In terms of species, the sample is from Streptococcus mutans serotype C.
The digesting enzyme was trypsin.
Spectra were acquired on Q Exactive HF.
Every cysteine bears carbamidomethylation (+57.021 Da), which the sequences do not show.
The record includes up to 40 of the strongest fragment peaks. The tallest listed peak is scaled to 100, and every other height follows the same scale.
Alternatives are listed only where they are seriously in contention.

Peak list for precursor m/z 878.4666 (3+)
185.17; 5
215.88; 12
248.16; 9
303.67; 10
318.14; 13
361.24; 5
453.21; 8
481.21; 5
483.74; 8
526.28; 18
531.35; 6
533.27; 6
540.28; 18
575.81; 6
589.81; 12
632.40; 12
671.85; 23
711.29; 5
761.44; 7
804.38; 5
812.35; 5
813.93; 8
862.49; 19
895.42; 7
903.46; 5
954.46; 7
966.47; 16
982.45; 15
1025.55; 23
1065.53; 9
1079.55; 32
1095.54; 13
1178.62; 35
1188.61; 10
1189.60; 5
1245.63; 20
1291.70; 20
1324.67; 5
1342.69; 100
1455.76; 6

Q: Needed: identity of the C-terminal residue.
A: Lysine, symbol K.

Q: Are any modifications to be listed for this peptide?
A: None to report.

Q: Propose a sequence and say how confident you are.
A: FKNKDFDAIVIPGYYTETGLITK (very strong)

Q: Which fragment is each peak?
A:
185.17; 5 unassigned
215.88; 12 unassigned
248.16; 9 y2
303.67; 10 unassigned
318.14; 13 internal-PGY
361.24; 5 y3
453.21; 8 unassigned
481.21; 5 internal-PGYY
483.74; 8 b8^2
526.28; 18 unassigned
531.35; 6 y5
533.27; 6 unassigned
540.28; 18 b9^2
575.81; 6 unassigned
589.81; 12 b10^2
632.40; 12 y6
671.85; 23 y12^2
711.29; 5 unassigned
761.44; 7 y7
804.38; 5 unassigned
812.35; 5 unassigned
813.93; 8 unassigned
862.49; 19 y8
895.42; 7 b7
903.46; 5 unassigned
954.46; 7 unassigned
966.47; 16 b8
982.45; 15 unassigned
1025.55; 23 y9
1065.53; 9 unassigned
1079.55; 32 b9
1095.54; 13 unassigned
1178.62; 35 b10
1188.61; 10 y10
1189.60; 5 unassigned
1245.63; 20 y11
1291.70; 20 b11
1324.67; 5 y12-H2O
1342.69; 100 y12
1455.76; 6 y13

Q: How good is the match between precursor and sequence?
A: The calculated m/z is 878.4669, so the error is -0.3 ppm.